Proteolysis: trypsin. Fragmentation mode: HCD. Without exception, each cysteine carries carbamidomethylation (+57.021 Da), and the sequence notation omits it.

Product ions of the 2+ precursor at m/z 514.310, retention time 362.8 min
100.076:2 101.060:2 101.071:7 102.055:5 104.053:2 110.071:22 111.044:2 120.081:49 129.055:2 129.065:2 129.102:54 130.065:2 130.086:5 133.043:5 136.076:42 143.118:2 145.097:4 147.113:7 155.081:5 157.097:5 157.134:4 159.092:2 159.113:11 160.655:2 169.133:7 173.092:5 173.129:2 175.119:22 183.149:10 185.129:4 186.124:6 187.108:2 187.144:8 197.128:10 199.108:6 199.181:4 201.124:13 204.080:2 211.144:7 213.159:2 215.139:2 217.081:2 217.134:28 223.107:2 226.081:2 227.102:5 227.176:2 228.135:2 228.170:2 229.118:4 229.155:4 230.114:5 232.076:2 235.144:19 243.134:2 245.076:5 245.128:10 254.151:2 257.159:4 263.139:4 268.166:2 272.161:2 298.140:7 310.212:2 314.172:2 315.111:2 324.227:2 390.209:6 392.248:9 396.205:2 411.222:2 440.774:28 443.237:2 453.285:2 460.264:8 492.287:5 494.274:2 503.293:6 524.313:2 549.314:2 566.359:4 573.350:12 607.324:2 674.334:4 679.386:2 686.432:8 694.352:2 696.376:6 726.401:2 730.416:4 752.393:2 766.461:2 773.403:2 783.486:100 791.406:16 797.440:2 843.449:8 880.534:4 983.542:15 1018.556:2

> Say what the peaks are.
y6+ (783.49) | Imm-F (120.08) | a2+ (217.13) | y7++ (440.77) | y1+ (175.12) | y4+ (573.35) | b2+ (245.13) | y6++ (392.25) | y5+ (686.43) | y3+ (460.26) | y7+ (880.53) | y2-NH3+ (257.16) | Imm-W (159.09) | PLL internal (324.23) | y3-NH3+ (443.24) | y6-NH3+ (766.46)

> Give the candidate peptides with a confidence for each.
FPPLLWVR (confident)

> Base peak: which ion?
Assignment for m/z 783.486: y6+, i.e. the last 6 residues (PLLWVR), charge 1+.

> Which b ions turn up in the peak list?
b2.

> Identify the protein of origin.
NACHT domain- and WD repeat-containing protein 1 (NWD1, Q149M9), residues 626 to 633.